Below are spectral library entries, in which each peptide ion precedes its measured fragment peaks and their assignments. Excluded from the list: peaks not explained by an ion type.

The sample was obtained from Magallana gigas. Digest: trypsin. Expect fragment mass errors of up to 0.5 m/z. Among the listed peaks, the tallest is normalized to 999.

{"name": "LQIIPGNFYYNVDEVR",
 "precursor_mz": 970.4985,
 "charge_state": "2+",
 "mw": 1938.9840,
 "moz": [1472.70, 1473.67, 737.06, 793.67, 355.27, 468.34, 1057.50, 440.38, 894.45, 1585.82, 731.43, 1204.57, 850.11, 1586.82, 1058.48, 1205.58, 1209.59, 883.39, 518.25, 469.37, 356.32, 961.46, 713.51, 1698.90, 914.18, 1699.91, 895.49, 1422.73, 732.49, 719.46, 1046.62, 617.35],
 "intensity": [999, 811, 290, 186, 163, 128, 69, 60, 46, 46, 42, 40, 38, 36, 31, 27, 26, 26, 25, 25, 24, 24, 24, 23, 22, 21, 20, 18, 17, 16, 15, 14],
 "ion": ["y12", "y12 13C", "y12²⁺", "y13²⁺", "b3", "b4", "y8", "a4", "y7", "y13", "y6", "y9", "y14²⁺", "y13 13C", "y8 13C", "y9 13C", "b10", "b8", "y4", "b4 13C", "b3 13C", "parent-H2O²⁺", "y6-H2O", "y14", "y15²⁺", "y14 13C", "y7 13C", "b12", "y6 13C", "b7-NH3", "b9", "y5"]}
Estimated probability: 0.99

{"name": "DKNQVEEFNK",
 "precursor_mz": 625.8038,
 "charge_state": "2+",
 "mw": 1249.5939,
 "moz": [617.08, 568.40, 1007.46, 666.27, 537.30, 1008.44, 765.41, 893.45, 226.08, 408.33, 667.39, 766.42, 894.42, 843.44, 876.40, 648.39, 469.35, 714.43],
 "intensity": [999, 441, 335, 210, 157, 144, 131, 108, 105, 89, 85, 63, 61, 60, 60, 59, 57, 55],
 "ion": ["parent-H2O²⁺", "y9²⁺", "y8", "y5", "y4", "y8 13C", "y6", "y7", "b2-H2O", "y3", "y5 13C", "y6 13C", "y7 13C", "b7", "y7-NH3", "y5-H2O", "b4-NH3", "b6"]}
Estimated probability: 0.99

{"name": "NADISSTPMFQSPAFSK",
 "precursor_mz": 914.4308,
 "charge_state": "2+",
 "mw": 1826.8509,
 "moz": [1139.49, 1140.49, 1414.59, 636.31, 549.26, 764.48, 1240.50, 671.30, 1415.59, 689.28, 1327.53, 1279.60, 1192.47, 1328.57, 1241.53, 637.29, 1262.61, 414.25, 821.82, 1594.68, 501.27, 1280.51, 1121.61, 1174.48, 747.25, 1064.35, 690.23, 550.22, 1193.43, 381.30, 1527.65],
 "intensity": [999, 525, 260, 211, 171, 165, 149, 148, 130, 120, 107, 88, 72, 64, 61, 56, 54, 53, 52, 47, 43, 43, 38, 37, 36, 33, 33, 30, 28, 27, 26],
 "ion": ["y10", "y10 13C", "y13", "y6", "y5", "y7 or y14²⁺", "y11", "b7-H2O", "y13 13C", "b7", "y12", "b12", "b11", "y12 13C", "y11 13C", "y6 13C", "b12-NH3", "b4", "y15²⁺", "b15", "b5", "b12 13C", "y10-H2O", "b11-H2O", "y7-NH3", "b10", "b7 13C", "y5 13C", "b11 13C", "y3", "y14"]}
Estimated probability: 0.99

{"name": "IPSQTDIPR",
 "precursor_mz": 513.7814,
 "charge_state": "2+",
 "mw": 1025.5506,
 "moz": [457.46, 816.48, 399.94, 385.37, 642.36, 601.40, 500.40, 272.28, 817.42, 913.54, 729.48, 175.15, 602.37, 643.45, 755.47, 386.33, 211.16],
 "intensity": [999, 181, 142, 119, 100, 92, 60, 59, 57, 51, 44, 38, 33, 33, 26, 26, 24],
 "ion": ["y8²⁺", "y7", "y7-H2O²⁺", "y3", "b6", "y5", "y4", "y2", "y7 13C", "y8", "y6", "y1", "y5 13C", "b6 13C", "b7", "y3 13C", "b2"]}
Estimated probability: 0.99